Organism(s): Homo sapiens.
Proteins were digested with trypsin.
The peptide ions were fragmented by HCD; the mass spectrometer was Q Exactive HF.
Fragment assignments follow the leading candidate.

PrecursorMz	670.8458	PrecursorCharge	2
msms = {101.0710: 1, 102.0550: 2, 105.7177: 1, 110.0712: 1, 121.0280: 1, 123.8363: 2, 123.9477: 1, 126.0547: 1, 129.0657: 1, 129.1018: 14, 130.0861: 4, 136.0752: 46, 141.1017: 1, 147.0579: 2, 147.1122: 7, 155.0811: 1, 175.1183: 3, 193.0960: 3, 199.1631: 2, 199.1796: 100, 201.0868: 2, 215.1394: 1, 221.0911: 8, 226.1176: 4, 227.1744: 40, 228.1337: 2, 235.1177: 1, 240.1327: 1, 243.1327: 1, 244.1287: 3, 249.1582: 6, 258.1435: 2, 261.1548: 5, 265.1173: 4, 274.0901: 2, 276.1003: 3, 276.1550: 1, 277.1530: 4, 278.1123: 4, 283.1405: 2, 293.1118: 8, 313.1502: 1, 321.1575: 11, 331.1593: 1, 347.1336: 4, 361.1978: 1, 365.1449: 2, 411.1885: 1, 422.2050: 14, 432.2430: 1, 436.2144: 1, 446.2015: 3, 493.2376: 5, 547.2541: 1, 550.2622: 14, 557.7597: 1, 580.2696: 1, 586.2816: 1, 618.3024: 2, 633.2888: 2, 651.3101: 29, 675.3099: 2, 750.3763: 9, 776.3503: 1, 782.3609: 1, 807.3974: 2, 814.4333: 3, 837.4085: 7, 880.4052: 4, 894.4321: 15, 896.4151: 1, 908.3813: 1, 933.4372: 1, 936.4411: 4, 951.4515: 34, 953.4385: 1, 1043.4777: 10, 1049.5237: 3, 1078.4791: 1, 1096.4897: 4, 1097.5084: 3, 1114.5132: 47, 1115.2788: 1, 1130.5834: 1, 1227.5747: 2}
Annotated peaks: internal-GA-28 at 101.0710, internal-GA at 129.0657, y1-18 at 129.1018, y1-17 at 130.0861, immonium Y at 136.0752, y1 at 147.1122, internal-YG-28 at 193.0960, a2 at 199.1796, internal-YG at 221.0911, internal-GSV-18 at 226.1176, b2 at 227.1744, internal-VTG-18 at 240.1327, internal-GSV at 244.1287, internal-IY-28 at 249.1582, internal-VTG at 258.1435, internal-TC(pam) at 276.1003, internal-IY at 277.1530, internal-YGG at 278.1123, y2 at 321.1575, internal-TGAT at 331.1593, internal-ATC(pam) at 347.1336, internal-YGGS at 365.1449, y3 at 422.2050, y4 at 493.2376, y5 at 550.2622, y11(2+) at 557.7597, y6 at 651.3101, y7 at 750.3763, y8 at 837.4085, y9 at 894.4321, y10-18 at 933.4372, y10 at 951.4515, y11 at 1114.5132
Likeliest peptide: IIYGGSVTGATC(pam)K - 90%
Mods: propionamide on C12; Precursor error: -2.6 ppm; Share of listed intensity explained: 81%; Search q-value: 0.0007; Source protein: Triosephosphate isomerase (TPI1, P60174); Protein positions: 207-219; Protein's organism: Homo sapiens